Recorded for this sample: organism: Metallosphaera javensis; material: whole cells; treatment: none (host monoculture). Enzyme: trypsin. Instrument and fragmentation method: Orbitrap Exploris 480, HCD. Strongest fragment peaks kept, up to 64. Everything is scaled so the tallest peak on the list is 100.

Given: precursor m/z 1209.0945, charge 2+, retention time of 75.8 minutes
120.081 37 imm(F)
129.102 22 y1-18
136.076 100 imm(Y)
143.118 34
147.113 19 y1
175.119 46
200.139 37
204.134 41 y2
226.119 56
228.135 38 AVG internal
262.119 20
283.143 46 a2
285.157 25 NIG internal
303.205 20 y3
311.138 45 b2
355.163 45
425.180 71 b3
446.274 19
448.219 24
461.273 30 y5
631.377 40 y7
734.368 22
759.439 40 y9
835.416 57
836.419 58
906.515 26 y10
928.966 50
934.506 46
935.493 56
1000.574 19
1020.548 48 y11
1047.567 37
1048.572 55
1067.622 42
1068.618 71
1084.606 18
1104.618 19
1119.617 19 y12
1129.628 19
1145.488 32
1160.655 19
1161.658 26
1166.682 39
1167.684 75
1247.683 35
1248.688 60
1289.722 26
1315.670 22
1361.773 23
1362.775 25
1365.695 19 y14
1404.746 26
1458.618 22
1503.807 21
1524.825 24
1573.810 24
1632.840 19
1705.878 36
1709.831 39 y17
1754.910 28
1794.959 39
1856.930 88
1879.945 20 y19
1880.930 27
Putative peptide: YFNIGISEQDMVNFGAGLSAVGK
Estimated confidence: 99%
Also possible: none found
Modified residues: none
Molecular formula: C108H165N27O34S
Theoretical neutral mass: 2416.1733 Da
Precursor mass error: +0.5 ppm
Share of listed intensity explained: 32%
Bonds covered: 14 of 22
Probable co-eluting peptide: FSVNLPNASEEVEGDLAVVTIGR (2+), giving 175.119: y1; 446.274: y4; 448.219: b4; 1129.628: y11; 1573.810: y15